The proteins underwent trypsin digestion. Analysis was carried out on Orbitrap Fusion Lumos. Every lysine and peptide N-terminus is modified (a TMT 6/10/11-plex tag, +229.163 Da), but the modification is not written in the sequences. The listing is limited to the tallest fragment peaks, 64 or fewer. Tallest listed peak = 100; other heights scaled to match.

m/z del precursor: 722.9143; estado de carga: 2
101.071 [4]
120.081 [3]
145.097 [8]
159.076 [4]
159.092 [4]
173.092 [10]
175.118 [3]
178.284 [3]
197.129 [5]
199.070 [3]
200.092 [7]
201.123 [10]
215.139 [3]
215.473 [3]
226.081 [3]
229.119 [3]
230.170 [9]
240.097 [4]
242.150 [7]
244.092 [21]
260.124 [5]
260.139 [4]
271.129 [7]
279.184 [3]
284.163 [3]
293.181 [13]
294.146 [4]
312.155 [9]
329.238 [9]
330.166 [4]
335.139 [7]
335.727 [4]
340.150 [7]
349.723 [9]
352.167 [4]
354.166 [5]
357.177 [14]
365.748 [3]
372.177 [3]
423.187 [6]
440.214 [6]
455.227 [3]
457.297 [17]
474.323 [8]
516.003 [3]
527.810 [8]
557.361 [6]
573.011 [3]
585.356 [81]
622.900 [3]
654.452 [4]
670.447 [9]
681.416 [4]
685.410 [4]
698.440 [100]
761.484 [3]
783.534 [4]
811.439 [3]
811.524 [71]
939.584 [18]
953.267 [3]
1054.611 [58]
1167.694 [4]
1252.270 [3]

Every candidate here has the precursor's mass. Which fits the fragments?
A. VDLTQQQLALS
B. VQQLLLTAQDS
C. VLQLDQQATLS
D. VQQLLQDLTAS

D
Matches (b and y ions) = 1 for A, 5 for B, 2 for C and 8 for D.

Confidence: 99%
Fragment ions: 698.440 -> b4+, 585.356 -> b3+, 811.524 -> b5+, 1054.611 -> b7+, 244.092 -> int QD, 939.584 -> b6+, 457.297 -> b2+, 357.177 -> int LQD, 201.123 -> int DL-CO, 173.092 -> int TA, 670.447 -> a4+, 312.155 -> int DLT-H2O, 329.238 -> b1+, 230.170 -> whole tag, 145.097 -> int TA-CO, 242.150 -> int QL, 557.361 -> a3+, 260.124 -> y3-H2O+, 197.129 -> int LT-H2O, 681.416 -> b4-NH3+, 1167.694 -> b8+, 159.076 -> y2-H2O+, 330.166 -> int DLT, 101.071 -> Imm-Q, 783.534 -> a5+, 215.139 -> int LT, 229.119 -> int DL